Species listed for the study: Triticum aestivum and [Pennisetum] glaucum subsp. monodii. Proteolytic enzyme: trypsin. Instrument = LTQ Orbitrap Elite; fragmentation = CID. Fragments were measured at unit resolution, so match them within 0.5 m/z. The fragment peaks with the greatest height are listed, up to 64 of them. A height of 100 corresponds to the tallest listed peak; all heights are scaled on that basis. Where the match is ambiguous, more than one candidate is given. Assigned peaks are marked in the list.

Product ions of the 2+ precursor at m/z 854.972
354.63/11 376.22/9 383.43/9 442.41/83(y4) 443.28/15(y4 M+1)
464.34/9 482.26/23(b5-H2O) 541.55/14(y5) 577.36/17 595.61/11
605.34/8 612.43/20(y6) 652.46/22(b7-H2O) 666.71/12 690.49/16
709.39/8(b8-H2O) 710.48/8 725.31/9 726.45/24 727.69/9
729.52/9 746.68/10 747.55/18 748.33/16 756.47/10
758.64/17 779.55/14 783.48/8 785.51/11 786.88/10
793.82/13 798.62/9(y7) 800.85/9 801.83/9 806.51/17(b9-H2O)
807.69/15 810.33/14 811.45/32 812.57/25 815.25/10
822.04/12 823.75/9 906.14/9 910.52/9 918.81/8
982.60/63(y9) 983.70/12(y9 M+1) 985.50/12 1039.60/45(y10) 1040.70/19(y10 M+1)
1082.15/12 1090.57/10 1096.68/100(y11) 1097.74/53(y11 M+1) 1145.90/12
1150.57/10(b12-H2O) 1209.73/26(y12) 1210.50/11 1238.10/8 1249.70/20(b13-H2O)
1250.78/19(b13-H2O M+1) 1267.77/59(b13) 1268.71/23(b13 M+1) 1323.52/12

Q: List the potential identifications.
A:
1) EGTVLLGGPSWAVPLGR, probability 99%

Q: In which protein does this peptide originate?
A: Peroxidase (CFC21_101185, A0A9R1M2X1, Triticum aestivum), residues 157 to 173; it is shared, with other genes numbering 3.

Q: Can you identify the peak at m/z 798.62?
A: The peak at m/z 798.62 is assigned to y7, which represents the last 7 residues (WAVPLGR), charge 1+.